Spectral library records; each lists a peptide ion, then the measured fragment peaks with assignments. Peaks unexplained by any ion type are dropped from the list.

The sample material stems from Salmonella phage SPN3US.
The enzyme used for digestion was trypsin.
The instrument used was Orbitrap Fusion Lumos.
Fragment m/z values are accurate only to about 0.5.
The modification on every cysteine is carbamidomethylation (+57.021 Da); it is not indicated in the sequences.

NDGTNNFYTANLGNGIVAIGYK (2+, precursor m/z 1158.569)
(367.21,100.00) "y3",
(480.27,89.93) "y4",
(551.38,89.93) "y5",
(650.38,61.08) "y6",
(147.18,54.42) "y1",
(820.50,48.84) "y8",
(136.10,35.30) "immonium Y",
(230.17,33.33) "b2",
(310.20,32.55) "y2",
(746.34,31.19) "b7-NH3",
(552.42,30.94) "y5 13C",
(130.15,27.95) "y1-NH3",
(368.16,26.65) "y3 13C",
(598.30,24.06) "b6-H2O",
(388.21,23.15) "b4",
(588.21,19.37) "a6",
(651.40,19.26) "y6 13C",
(991.60,19.21) "y10",
(821.48,18.19) "y8 13C",
(129.14,17.81) "y1-H2O"
Estimated confidence: 0.99

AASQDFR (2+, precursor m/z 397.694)
(322.24,100.00) "y2",
(652.37,75.88) "y5",
(115.14,54.93) "a2",
(143.10,37.23) "b2",
(437.26,30.05) "y3",
(175.16,28.12) "y1",
(548.30,19.10) "y4-NH3",
(388.99,19.04) "prec-H2O^2",
(565.30,17.25) "y4",
(120.20,16.55) "immonium F",
(723.49,14.47) "y6",
(158.15,7.59) "y1-NH3",
(283.22,6.81) "y4^2",
(620.40,6.61) "b6"
Estimated confidence: 0.99

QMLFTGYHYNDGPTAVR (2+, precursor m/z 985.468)
(600.31,100.00) "y6",
(175.12,44.29) "y1",
(110.07,39.94) "immonium H",
(260.12,32.32) "b2",
(373.18,27.34) "b3",
(232.16,25.63) "a2",
(120.15,25.27) "immonium F",
(829.49,23.13) "y8",
(992.42,22.22) "y9",
(565.49,20.95) "y10^2",
(356.07,18.69) "b3-NH3",
(1129.43,18.35) "y10",
(993.45,16.61) "y9 13C",
(1130.43,15.54) "y10 13C",
(830.37,14.71) "y8 13C",
(799.61,12.41) "y14^2",
(520.22,12.34) "b4",
(256.17,12.18) "y2-H2O",
(355.10,12.15) "b3-H2O",
(101.12,11.39) "a1",
(675.50,11.02) "y12^2"
Estimated confidence: 0.99